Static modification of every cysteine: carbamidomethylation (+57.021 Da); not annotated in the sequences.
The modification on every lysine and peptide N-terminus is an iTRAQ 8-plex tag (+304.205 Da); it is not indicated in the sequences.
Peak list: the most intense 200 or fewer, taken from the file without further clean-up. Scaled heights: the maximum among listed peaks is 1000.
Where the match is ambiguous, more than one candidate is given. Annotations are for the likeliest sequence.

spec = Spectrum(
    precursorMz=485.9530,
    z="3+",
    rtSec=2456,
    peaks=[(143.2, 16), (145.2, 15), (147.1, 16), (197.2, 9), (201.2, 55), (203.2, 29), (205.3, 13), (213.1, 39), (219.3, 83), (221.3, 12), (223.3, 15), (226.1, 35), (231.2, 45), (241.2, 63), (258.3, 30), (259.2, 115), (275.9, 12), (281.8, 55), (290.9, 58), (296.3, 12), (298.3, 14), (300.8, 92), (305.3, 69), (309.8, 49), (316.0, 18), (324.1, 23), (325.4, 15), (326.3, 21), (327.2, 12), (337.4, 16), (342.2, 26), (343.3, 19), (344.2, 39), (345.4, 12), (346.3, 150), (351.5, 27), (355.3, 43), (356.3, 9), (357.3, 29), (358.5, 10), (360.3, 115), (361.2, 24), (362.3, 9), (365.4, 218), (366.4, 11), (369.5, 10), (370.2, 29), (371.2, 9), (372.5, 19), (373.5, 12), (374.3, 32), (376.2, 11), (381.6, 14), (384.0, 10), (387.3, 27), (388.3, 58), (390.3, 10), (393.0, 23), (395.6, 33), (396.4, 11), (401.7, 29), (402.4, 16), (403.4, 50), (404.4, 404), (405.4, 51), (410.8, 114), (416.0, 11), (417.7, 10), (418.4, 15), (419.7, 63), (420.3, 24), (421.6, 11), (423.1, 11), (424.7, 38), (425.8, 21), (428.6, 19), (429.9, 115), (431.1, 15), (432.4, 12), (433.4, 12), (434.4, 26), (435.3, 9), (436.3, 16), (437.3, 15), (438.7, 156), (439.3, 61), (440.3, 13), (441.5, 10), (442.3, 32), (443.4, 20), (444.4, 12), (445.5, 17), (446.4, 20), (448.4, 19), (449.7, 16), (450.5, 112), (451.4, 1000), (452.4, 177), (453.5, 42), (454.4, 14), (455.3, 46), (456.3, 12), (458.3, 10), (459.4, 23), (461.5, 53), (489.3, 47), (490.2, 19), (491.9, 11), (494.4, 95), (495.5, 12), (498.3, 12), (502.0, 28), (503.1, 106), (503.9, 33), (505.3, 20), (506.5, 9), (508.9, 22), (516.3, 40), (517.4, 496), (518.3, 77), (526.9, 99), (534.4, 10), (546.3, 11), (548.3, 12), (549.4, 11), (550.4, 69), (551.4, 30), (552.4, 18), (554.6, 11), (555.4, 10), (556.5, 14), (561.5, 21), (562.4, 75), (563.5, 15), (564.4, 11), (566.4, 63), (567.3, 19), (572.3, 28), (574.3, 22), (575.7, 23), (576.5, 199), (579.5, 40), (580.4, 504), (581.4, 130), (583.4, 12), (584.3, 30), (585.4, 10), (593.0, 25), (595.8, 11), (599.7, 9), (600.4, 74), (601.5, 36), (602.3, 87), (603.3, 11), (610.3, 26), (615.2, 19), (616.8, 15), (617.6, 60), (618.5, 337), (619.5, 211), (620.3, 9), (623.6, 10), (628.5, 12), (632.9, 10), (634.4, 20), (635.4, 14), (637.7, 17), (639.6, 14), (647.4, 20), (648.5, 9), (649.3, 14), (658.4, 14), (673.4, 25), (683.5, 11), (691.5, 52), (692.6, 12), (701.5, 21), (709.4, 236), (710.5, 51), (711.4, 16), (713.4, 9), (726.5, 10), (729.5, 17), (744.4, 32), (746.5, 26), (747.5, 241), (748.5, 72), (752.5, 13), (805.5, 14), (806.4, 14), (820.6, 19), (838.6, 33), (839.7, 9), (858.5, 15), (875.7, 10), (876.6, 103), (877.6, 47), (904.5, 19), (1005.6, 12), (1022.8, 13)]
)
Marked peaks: {"451.4": "y1", "580.4": "y2", "709.4": "y3", "526.9": "y6 2+", "404.4": "b1", "517.4": "b2", "259.2": "b2 2+", "618.5": "b3", "747.5": "b4", "876.6": "b5", "438.7": "b5 2+", "503.1": "b6 2+", "562.4": "y2-H2O", "410.8": "y4-H2O 2+", "365.4": "b4-H2O 2+", "429.9": "b5-H2O 2+", "494.4": "b6-H2O 2+", "405.4": "b1 isotope", "452.4": "y1 isotope", "518.3": "b2 isotope", "563.5": "y2-H2O isotope", "581.4": "y2 isotope", "710.5": "y3 isotope", "748.5": "b4 isotope", "877.6": "b5 isotope"}
Peptide matches:
  VLTEEEK: fairly confident
  VITEEEK: doubtful
The sequence fits with Ile and with Leu.
Modifications: only the fixed ones
Formula: C50[13C]14H110N14[15N]2O21
Calculated mass: 1454.8442 Da
Explained intensity: 51%
Bond coverage: 6 of 6
Stretches of unproven order: none

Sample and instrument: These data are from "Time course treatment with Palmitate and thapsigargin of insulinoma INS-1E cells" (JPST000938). Derived from Rattus rattus. Sample conditions: material: INS-1E insulinoma cells; strain: INS-1E. The proteins were cleaved with trypsin. MS/MS on LTQ Orbitrap Velos, fragmentation by CID. MS2 resolution: low (0.5 m/z tolerance).